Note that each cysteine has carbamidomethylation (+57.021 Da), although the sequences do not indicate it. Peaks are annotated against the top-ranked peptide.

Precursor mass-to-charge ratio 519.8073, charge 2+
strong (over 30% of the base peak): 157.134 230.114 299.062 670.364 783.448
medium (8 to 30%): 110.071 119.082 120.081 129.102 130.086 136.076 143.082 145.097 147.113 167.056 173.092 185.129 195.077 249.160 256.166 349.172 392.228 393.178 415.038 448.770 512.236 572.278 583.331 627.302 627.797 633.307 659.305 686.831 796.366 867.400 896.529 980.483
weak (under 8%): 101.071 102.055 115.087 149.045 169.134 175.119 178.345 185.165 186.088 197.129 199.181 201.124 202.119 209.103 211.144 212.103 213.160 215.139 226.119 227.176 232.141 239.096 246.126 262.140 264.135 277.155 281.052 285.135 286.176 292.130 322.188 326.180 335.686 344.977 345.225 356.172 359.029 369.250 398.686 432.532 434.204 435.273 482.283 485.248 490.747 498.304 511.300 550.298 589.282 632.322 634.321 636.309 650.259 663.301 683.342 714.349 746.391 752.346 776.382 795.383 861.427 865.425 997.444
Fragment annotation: no ion series assigned
Peptide call: no peptide assigned
Neutral mass: 1037.600 Da

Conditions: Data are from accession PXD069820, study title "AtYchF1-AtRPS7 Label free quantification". Taxon: Arabidopsis thaliana. Sample conditions: material: whole seedlings; time: 11 days old. Protease: trypsin. Precursors were fragmented using HCD; instrument: Orbitrap Fusion Lumos.